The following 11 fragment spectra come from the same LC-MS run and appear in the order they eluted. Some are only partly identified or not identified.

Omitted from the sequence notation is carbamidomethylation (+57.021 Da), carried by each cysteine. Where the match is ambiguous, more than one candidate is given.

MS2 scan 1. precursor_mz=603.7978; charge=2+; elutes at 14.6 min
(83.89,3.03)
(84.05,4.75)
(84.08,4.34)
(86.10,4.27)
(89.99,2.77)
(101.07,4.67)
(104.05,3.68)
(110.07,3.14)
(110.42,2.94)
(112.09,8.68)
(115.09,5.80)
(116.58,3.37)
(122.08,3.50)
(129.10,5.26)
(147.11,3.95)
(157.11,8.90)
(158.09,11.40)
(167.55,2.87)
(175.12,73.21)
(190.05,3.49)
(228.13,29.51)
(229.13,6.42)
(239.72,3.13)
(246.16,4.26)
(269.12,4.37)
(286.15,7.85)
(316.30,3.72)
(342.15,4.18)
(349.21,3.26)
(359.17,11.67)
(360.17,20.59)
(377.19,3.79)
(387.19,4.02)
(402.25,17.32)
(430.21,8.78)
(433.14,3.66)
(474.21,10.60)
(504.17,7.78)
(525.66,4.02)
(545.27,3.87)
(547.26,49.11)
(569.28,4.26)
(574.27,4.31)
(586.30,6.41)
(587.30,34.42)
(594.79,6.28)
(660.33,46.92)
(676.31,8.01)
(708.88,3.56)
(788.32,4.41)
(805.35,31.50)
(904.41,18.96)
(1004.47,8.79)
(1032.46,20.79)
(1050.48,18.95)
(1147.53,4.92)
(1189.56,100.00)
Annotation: y1 +R 175.12 | y3 +VQ 402.25 | y5 +EE 660.33 | y8 +FQD 1050.48 | b4 547.26 | b5 +E 676.31 | b6 +E 805.35 | b7 +V 904.41 | b8 +Q 1032.46 | y1-H2O 157.11 | y1-NH3 158.09 | y2-NH3 286.15 | b6-NH3 788.32 | a8 1004.47 | precursor-H2O^2+ 594.79 | int(VQ) 228.13 | imm. E-H2O 84.05 | imm. Q 101.07 | imm. R-NH3 112.09
Candidate sequences: {"RFQDEEVQR": "very strong"}

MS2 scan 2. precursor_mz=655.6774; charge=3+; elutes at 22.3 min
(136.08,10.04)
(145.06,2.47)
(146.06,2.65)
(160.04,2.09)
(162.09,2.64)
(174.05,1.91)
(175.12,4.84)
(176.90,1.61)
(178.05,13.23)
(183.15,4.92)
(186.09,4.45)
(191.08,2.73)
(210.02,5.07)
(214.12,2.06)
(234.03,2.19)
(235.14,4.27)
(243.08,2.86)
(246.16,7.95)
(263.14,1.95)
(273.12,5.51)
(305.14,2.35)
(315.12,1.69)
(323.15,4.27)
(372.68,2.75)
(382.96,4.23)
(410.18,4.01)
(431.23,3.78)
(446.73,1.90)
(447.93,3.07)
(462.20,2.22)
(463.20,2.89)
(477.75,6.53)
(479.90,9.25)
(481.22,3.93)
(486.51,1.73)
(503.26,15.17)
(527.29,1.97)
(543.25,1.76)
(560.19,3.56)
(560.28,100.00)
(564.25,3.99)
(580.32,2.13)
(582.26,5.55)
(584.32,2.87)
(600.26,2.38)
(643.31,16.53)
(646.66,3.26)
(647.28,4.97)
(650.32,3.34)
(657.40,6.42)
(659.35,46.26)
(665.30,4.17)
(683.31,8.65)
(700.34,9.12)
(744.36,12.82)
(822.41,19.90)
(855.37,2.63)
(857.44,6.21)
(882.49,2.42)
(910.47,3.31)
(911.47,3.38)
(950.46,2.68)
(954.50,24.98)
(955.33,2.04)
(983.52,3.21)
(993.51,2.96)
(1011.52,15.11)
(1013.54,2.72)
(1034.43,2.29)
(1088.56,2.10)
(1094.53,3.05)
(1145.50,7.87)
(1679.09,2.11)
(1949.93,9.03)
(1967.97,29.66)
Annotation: y1 +R 175.12 | y3 +QQ 431.23 | y5 +PD 643.31 | y6 +T 744.36 | y6^2+ 372.68 | y7 +I 857.44 | y8 +P 954.50 | y8^2+ 477.75 | b5 584.32 | b9 910.47 | b10 +T 1011.52 | b8-NH3 822.41 | b9-H2O^2+ 446.73 | b10-H2O 993.51 | b9 iso1 911.47
Candidate sequences: {"ERQGIAPSATPITPDQQR": "strong"}

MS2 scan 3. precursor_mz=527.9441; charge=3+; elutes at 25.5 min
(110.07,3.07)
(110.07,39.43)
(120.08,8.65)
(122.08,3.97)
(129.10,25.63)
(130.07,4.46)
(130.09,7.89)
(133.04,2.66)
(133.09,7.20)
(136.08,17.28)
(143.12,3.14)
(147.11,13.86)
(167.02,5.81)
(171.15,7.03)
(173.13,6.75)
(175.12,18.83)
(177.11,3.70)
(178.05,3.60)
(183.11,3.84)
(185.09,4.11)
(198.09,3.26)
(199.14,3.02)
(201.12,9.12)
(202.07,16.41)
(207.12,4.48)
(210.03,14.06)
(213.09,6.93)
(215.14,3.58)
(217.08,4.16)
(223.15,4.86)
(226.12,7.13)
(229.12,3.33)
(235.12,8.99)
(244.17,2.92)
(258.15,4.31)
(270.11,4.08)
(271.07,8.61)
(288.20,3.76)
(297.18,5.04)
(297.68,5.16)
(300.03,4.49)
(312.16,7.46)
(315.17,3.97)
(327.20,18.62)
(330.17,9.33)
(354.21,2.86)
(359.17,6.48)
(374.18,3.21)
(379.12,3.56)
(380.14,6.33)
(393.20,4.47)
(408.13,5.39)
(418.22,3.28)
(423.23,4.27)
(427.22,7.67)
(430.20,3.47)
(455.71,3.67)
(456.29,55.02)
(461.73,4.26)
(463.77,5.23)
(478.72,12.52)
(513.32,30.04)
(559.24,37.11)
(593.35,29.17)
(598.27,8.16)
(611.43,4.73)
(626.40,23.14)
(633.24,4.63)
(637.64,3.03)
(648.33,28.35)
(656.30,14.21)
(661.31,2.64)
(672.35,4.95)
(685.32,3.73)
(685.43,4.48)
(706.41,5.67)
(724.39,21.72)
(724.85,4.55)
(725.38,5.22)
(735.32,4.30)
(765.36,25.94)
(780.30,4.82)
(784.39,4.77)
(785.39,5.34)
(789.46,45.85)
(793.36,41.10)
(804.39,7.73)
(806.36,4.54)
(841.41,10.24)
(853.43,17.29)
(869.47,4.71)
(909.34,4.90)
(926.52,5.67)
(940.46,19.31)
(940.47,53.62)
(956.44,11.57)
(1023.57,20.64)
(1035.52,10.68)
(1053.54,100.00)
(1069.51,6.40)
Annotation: y1 +R 175.12 | y2 +L 288.20 | y4 +PQ 513.32 | y5 +L 626.40 | y6 +Y 789.46 | y7 +H 926.52 | y7^2+ 463.77 | y8 +P 1023.57 | b3 +RSD 359.17 | b4 +A 430.20 | b5 +E 559.24 | b6 +P 656.30 | b7 +H 793.36 | b8^2+ +Y 478.72 | b9 +L 1069.51 | a7 765.36 | imm. H 110.07 | imm. Y 136.08
Candidate sequences: {"RSDAEPHYLPQLR": "very strong"}

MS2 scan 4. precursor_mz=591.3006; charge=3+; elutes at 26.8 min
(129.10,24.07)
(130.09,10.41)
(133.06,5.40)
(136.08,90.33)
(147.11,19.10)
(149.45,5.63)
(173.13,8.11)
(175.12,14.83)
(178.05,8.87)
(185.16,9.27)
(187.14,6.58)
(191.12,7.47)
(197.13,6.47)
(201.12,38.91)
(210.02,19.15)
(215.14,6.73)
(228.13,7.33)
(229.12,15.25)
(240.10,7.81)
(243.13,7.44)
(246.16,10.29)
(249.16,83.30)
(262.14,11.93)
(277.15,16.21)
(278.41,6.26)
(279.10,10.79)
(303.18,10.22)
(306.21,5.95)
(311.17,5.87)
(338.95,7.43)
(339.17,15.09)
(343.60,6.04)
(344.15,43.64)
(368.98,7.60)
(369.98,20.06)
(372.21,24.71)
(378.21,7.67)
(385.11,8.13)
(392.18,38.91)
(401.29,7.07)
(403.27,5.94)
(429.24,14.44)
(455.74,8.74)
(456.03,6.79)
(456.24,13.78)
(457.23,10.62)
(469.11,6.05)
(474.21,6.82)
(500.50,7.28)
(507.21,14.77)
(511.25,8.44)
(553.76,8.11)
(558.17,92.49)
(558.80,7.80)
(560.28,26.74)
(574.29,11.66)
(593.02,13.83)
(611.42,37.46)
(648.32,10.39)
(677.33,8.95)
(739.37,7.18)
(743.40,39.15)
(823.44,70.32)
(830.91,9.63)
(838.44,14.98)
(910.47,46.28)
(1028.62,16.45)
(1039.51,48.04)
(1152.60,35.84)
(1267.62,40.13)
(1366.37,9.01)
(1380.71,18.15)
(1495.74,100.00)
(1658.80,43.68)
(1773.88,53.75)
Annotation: y1 +K 147.11 | y3 +QK 403.27 | y7 823.44 | y8 +S 910.47 | y8^2+ 455.74 | y9 +E 1039.51 | y10 +I 1152.60 | y11 +D 1267.62 | y12 +L 1380.71 | y13 +D 1495.74 | y14 +Y 1658.80 | b2 +LY 277.15 | b3 +D 392.18 | y1-H2O 129.10 | y1-NH3 130.09 | y9-H2O^2+ 511.25 | y13-H2O^2+ 739.37 | a2 249.16 | int(DL-CO) 201.12 | int(IE-CO) 215.14 | int(DL) 229.12 | int(IE) 243.13 | int(YD) 279.10 | int(DLD) 344.15 | int(DLDI) 457.23 | int(YDLD) 507.21 | int(PGHEQK) 677.33 | imm. Y 136.08
Candidate sequences: {"LYDLDIESPGHEQKK": "very strong"}

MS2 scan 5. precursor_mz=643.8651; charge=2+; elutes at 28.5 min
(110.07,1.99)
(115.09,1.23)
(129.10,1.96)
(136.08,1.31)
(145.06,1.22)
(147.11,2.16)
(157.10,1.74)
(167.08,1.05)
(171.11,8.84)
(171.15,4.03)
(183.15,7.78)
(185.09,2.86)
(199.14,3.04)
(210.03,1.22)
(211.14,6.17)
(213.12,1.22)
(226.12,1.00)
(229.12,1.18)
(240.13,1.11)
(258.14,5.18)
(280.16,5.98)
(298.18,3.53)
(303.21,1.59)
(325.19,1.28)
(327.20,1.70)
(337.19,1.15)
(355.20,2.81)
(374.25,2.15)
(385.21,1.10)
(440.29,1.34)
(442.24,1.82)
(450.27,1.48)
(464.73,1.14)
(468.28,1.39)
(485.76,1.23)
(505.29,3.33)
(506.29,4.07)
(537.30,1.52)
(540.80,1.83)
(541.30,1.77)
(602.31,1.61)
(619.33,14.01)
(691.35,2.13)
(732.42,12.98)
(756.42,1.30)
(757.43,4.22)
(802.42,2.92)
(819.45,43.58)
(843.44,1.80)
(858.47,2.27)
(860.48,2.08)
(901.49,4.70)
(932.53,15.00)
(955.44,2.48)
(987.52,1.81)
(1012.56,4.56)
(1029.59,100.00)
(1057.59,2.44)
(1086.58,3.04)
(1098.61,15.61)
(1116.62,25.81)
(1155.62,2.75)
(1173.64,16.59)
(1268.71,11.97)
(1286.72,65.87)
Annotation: y1 +K 147.11 | y2 +R 303.21 | y3 +A 374.25 | y4 +M 505.29 | y5 +N 619.33 | y6 +L 732.42 | y7 +S 819.45 | y8 +L 932.53 | y9 +P 1029.59 | y10 +S 1116.62 | y11 +G 1173.64 | b2 +LG 171.11 | b3 +S 258.14 | b4 +P 355.20 | b5 +L 468.28 | y1-H2O 129.10 | y5-NH3 602.31 | y7-NH3 802.42 | y9-NH3 1012.56 | y9-H2O^2+ 506.29 | y10-H2O 1098.61 | y11-H2O 1155.62 | b3-H2O 240.13 | b4-H2O 337.19 | b5-H2O 450.27 | b6-H2O 537.30 | a4 327.20 | a5 440.29 | precursor 1286.72 | int(GS) 145.06 | int(SP-CO) 157.10 | int(SP-H2O) 167.08 | int(PL-CO) 183.15 | int(SP) 185.09 | int(PL) 211.14 | int(SPL-H2O) 280.16 | int(SPL) 298.18 | int(SPLS) 385.21
Candidate sequences: {"LGSPLSLNMARK": "very strong"}

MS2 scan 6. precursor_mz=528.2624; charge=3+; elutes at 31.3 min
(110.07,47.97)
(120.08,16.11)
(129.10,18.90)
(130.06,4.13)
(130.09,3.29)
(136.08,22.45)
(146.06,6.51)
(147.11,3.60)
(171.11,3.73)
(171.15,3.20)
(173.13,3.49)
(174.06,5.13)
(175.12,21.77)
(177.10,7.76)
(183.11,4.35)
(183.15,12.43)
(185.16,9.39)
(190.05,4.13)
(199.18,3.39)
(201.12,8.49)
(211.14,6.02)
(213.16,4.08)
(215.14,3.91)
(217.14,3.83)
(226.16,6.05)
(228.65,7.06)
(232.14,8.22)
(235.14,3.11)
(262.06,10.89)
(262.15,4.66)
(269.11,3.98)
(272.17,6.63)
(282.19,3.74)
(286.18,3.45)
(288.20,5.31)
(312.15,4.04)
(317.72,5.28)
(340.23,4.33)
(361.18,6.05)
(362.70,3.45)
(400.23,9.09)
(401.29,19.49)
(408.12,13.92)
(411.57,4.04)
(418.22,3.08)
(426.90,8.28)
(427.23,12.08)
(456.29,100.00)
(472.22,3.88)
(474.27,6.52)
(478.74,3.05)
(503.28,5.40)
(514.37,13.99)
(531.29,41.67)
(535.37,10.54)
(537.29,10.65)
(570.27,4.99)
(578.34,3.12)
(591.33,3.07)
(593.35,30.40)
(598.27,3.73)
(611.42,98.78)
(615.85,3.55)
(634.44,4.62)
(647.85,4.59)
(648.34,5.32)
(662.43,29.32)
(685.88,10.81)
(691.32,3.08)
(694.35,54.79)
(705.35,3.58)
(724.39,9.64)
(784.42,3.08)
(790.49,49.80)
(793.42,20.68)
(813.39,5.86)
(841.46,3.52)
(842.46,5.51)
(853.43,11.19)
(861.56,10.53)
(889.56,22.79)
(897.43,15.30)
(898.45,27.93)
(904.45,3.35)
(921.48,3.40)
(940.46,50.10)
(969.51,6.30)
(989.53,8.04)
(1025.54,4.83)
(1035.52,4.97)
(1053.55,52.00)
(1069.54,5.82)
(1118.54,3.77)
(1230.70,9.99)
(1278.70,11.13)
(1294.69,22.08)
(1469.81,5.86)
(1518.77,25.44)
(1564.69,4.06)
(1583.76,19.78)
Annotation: y1 +R 175.12 | y2 +L 288.20 | y4 +PA 456.29 | y4^2+ 228.65 | y5 +H 593.35 | y6 +M 724.39 | y6^2+ 362.70 | y7 +E 853.43 | y8 +S 940.46 | y9 +I 1053.55 | y11 +PK 1278.70 | y11^3+ 426.90 | b1 +(ac)-M(ox) 190.05 | y7-H2O^2+ 418.22 | imm. H 110.07
Candidate sequences: {"(ac)-M(ox)DPKISEMHPALR": "moderate", "(ac)-MDP(ox)KISEMHPALR": "very weak"}

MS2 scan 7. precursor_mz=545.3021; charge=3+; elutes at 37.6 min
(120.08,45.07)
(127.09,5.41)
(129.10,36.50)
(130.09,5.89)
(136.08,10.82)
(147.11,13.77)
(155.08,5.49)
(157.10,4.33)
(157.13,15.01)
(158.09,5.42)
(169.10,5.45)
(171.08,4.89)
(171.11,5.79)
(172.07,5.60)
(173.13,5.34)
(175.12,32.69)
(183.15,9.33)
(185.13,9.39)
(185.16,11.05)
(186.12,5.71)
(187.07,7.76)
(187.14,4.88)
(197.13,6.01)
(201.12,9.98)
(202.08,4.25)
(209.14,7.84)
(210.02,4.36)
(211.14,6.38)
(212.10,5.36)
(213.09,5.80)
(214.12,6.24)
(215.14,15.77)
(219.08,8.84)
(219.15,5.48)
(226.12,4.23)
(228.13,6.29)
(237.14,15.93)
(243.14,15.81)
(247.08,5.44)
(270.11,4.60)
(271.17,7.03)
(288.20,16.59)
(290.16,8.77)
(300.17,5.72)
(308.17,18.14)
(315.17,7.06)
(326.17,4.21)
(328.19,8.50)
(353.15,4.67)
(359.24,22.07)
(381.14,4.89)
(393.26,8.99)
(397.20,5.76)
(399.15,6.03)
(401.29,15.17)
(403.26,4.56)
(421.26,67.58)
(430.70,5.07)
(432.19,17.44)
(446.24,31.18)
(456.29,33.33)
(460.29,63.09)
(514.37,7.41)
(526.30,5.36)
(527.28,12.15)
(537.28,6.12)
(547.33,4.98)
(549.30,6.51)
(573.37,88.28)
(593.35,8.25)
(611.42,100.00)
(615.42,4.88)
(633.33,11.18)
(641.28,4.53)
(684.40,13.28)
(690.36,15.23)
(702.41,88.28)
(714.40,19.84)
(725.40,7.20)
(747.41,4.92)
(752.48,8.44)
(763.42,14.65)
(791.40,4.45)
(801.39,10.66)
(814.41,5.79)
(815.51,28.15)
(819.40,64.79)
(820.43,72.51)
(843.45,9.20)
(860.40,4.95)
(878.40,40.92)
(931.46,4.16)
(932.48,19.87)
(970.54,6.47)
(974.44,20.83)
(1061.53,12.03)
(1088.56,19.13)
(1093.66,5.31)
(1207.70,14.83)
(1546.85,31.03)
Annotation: y1 +R 175.12 | y2 +I 288.20 | y3 +A 359.24 | y4 +T 460.29 | y5 +I 573.37 | y6 +E 702.41 | y7 +L 815.51 | b2 +HV 237.14 | b3 +A 308.17 | b4 +I 421.26 | b6 +PD 633.33 | b7 +G 690.36 | b8 +E 819.40 | b9 +L 932.48 | b10 +E 1061.53 | y1-NH3 158.09 | y2-NH3 271.17 | y6-H2O 684.40 | b3-H2O 290.16 | b8-H2O 801.39 | a2 209.14 | a4 393.26 | a8 791.40 | int(PDG) 270.11 | int(IPD) 326.17 | int(PDGE) 399.15 | int(PDGELE) 641.28
Candidate sequences: {"HVAIPDGELEITAIR": "very strong"}

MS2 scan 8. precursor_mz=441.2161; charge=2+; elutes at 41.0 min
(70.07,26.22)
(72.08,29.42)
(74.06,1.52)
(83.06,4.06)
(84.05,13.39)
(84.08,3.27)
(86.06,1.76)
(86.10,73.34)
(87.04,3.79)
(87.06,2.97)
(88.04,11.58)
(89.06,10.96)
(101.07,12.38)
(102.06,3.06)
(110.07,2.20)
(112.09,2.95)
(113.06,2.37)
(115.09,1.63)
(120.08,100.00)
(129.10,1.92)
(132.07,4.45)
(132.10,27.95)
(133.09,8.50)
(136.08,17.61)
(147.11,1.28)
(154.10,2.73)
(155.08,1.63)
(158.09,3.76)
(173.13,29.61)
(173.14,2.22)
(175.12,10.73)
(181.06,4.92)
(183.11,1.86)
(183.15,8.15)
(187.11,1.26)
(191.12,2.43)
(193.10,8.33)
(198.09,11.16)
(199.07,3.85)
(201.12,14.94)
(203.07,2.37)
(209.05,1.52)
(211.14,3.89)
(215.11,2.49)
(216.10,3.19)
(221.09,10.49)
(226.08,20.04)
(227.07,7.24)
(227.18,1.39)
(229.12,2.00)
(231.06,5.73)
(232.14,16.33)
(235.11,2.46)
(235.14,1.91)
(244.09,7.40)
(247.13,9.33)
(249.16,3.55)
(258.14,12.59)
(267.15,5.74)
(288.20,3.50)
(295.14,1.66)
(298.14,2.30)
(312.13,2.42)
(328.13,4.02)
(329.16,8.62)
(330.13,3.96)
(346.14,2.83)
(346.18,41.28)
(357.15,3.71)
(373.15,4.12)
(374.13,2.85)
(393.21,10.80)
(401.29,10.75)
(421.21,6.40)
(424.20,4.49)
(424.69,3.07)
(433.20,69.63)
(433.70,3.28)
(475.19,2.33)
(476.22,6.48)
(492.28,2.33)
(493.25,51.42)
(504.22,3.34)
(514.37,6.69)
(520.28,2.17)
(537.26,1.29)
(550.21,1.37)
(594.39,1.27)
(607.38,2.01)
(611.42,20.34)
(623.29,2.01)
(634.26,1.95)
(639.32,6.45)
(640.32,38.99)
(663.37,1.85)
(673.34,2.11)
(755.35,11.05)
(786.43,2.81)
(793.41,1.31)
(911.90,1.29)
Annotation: y1 +L 132.10 | y2 +D 247.13 | b2 +SL 201.12 | b3 +G 258.14 | b4 +Y 421.21 | b5 +V 520.28 | y2-H2O 229.12 | b2-H2O 183.11 | a2 173.13 | a4 393.21 | a5 492.28 | int(VDD) 330.13 | imm. V 72.08 | imm. L/I 86.10 | imm. D 88.04 | imm. Y 136.08
Candidate sequences: {"SLGYVDDL": "very strong"}

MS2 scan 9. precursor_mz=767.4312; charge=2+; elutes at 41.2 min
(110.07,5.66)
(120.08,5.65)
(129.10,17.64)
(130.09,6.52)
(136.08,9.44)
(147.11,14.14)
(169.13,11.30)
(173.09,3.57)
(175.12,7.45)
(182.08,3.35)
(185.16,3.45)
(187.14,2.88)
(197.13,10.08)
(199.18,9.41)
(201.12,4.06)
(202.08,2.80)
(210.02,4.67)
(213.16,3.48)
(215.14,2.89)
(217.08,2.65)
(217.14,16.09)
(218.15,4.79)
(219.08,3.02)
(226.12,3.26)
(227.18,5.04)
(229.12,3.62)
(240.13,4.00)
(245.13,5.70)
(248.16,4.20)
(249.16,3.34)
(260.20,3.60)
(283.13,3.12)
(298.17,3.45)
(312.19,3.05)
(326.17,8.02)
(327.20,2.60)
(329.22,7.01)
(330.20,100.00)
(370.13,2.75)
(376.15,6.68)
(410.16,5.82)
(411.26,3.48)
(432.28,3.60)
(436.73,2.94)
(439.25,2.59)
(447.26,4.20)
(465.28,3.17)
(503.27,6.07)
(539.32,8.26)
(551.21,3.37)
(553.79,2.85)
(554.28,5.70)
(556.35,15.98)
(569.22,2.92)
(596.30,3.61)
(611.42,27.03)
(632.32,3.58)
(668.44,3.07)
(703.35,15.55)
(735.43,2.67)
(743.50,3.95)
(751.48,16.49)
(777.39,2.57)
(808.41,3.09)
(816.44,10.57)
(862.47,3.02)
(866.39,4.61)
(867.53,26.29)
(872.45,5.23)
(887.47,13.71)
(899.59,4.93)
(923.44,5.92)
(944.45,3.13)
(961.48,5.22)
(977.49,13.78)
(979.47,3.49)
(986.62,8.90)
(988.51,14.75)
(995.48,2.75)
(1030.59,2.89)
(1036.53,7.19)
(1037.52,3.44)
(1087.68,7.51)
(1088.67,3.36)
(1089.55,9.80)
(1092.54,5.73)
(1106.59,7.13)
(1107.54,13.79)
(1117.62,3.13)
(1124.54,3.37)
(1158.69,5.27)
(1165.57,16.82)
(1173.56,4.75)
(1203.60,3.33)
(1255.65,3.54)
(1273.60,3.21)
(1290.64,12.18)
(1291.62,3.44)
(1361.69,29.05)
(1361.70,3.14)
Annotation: y1 +K 147.11 | y2 +T 248.16 | y4 +AL 432.28 | y7 +IVV 743.50 | y9 +GV 899.59 | y10 +S 986.62 | y11 +T 1087.68 | y12 +A 1158.69 | b2 +LD 229.12 | b3 +M(ox) 376.15 | y1-H2O 129.10 | y1-NH3 130.09 | a2 201.12 | precursor-CH4SO^2+ 735.43
Candidate sequences: {"LDM(ox)ATSGVIVVALTK": "strong"}

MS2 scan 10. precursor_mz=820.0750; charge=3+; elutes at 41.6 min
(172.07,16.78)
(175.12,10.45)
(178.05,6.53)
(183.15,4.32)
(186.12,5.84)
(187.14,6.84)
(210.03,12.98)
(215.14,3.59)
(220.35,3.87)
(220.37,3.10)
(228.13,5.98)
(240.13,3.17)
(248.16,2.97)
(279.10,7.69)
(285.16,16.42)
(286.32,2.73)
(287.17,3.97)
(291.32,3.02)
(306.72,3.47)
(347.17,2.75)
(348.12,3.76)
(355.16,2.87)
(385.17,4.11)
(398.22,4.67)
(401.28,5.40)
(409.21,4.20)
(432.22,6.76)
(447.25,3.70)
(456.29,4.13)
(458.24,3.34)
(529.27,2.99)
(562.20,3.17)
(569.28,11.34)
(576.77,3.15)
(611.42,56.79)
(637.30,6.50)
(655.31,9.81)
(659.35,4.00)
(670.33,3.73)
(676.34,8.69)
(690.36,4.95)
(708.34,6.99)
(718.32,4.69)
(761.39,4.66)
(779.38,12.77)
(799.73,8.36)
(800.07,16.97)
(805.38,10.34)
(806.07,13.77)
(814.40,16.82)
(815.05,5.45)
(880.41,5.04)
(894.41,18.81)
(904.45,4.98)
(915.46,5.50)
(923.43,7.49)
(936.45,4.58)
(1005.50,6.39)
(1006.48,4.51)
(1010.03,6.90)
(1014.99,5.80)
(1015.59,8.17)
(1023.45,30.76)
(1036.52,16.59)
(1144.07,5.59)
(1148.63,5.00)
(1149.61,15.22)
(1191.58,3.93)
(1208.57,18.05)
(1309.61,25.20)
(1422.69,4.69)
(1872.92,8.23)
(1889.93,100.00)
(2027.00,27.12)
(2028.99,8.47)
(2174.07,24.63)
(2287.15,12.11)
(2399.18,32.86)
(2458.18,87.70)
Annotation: y1 +R 175.12 | y4 +QPE 529.27 | y11 1422.69 | y16 2028.99 | y16^2+ 1014.99 | b7 923.43 | b8 +I 1036.52 | b9 +L 1149.61 | b10 +C 1309.61 | b10^2+ 655.31 | y16-NH3^2+ 1006.48 | precursor-NH3^3+ 814.40
Candidate sequences: {"WDKQHIDILCARFVM(ox)QPER": "strong"}

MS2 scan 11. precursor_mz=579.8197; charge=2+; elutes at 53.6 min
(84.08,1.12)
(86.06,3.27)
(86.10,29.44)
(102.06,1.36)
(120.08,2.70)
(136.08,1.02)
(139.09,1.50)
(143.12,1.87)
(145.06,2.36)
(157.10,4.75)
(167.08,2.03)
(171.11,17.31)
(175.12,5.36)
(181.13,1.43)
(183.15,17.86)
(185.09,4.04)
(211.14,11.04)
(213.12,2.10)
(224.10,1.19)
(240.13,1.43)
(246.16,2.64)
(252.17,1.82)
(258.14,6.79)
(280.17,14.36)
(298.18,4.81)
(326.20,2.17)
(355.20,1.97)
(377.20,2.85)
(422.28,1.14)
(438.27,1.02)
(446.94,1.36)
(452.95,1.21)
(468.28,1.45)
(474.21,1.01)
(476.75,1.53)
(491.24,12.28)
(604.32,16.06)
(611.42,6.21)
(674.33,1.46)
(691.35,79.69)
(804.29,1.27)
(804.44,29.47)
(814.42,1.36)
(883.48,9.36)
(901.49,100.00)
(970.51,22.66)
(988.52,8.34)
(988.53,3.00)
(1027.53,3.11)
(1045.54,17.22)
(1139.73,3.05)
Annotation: y1 +R 175.12 | y2 +A 246.16 | y3 +M 377.20 | y4 +N 491.24 | y5 +L 604.32 | y6 +S 691.35 | y7 +L 804.44 | y8 +P 901.49 | y9 +S 988.52 | y10 +G 1045.54 | b2 +LG 171.11 | b3 +S 258.14 | b4 +P 355.20 | b5 +L 468.28 | y4-NH3 474.21 | y6-NH3 674.33 | y8-H2O 883.48 | y9-H2O 970.51 | y10-H2O 1027.53 | b3-H2O 240.13 | a2 143.12 | int(GS) 145.06 | int(SP-CO) 157.10 | int(SP-H2O) 167.08 | int(PL-CO) 183.15 | int(SP) 185.09 | int(PL) 211.14 | int(SPL-H2O) 280.17 | int(SPL) 298.18 | imm. L/I 86.10
Candidate sequences: {"LGSPLSLNMAR": "very strong"}

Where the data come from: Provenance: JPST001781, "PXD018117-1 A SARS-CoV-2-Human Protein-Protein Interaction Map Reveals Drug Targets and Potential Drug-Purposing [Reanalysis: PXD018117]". Proteolytic enzyme: trypsin. The data come from Q Exactive Plus.